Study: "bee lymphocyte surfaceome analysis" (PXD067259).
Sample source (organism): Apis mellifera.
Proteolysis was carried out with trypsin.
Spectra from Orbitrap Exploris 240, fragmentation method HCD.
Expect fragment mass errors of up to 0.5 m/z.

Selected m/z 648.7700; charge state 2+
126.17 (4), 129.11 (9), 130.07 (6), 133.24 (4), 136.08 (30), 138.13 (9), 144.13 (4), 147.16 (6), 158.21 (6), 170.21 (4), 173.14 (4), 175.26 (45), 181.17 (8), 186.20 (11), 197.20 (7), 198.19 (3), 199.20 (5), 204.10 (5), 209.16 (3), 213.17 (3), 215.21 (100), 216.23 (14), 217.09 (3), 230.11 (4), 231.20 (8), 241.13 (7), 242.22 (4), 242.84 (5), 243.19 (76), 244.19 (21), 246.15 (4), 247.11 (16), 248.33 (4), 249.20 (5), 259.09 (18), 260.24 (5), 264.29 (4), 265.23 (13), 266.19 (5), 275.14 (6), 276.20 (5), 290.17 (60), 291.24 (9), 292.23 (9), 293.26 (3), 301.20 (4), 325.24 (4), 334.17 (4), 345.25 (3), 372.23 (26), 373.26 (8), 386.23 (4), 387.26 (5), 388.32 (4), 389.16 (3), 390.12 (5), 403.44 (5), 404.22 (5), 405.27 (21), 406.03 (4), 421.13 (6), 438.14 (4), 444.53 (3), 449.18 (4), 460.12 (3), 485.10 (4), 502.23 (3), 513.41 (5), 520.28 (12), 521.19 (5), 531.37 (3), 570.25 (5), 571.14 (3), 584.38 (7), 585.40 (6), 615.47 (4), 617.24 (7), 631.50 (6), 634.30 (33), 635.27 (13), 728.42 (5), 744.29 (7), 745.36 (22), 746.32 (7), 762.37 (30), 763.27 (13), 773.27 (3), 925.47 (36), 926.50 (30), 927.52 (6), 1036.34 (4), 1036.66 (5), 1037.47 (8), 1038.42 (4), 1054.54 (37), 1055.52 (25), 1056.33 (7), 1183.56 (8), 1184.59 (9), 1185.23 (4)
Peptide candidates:
#1 LEEYQNDDDR (very high)
Modified residues: none; Formula: C52H77N15O24; Error: -0.9 ppm; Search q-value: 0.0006; From protein: Procollagen-lysine,2-oxoglutarate 5-dioxygenase 3 isoform X3 (LOC100578909, A0A7M7IH56); Position in protein: 94-103; Organism: Apis mellifera; Termini: one end was not made by the enzyme
Labelled peaks: 136.08 -> imm Y, 158.21 -> y1-NH3, 175.26 -> y1, 215.21 -> a2, 243.19 -> b2, 290.17 -> y2, 372.23 -> b3, 373.26 -> b3 13C, 387.26 -> y3-H2O, 405.27 -> y3, 502.23 -> y4-H2O, 520.28 -> y4, 521.19 -> y4 13C, 617.24 -> y5-NH3, 634.30 -> y5, 635.27 -> y5 13C, 744.29 -> y6-H2O, 745.36 -> y6-NH3, 746.32 -> y6-NH3 13C, 762.37 -> y6, 763.27 -> y6 13C, 925.47 -> y7, 1037.47 -> y8-NH3, 1038.42 -> y8-NH3 13C, 1054.54 -> y8, 1055.52 -> y8 13C, 1183.56 -> y9